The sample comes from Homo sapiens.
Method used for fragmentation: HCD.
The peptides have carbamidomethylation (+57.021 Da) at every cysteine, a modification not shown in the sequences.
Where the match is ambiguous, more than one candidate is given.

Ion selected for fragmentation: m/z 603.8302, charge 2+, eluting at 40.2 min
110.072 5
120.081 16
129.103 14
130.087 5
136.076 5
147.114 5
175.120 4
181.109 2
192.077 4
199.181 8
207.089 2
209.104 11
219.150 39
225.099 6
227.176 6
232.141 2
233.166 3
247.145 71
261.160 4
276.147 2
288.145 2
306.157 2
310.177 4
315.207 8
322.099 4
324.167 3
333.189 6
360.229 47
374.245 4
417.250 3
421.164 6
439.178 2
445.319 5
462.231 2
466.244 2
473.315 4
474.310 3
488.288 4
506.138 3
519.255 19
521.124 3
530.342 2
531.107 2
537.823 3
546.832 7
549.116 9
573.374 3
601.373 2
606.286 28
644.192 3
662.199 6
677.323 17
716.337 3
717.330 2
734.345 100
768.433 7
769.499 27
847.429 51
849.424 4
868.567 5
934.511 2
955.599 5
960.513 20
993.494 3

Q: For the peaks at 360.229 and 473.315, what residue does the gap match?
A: Measured gap 113.086 versus residue mass 113.084: a match to leucine or isoleucine (L/I).

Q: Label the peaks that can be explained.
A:
- 175.12: y(1)
- 232.14: y(2)
- 333.19: y(3)
- 462.23: y(4)
- 519.26: y(5)
- 606.29: y(6)
- 677.32: y(7)
- 734.35: y(8)
- 847.43: y(9)
- 960.51: y(10)
- 247.15: b(2)
- 360.23: b(3)
- 473.32: b(4)
- 601.37: b(6)
- 716.34: y(8)-H2O
- 219.15: a(2)
- 445.32: a(4)
- 573.37: a(6)
- 199.18: internal IL-CO
- 227.18: internal IL
- 233.17: internal FI-CO
- 261.16: internal FI
- 374.25: internal FIL
- 120.08: imm. F

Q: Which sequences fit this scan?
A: VFILGASGETGR [firm, 99%]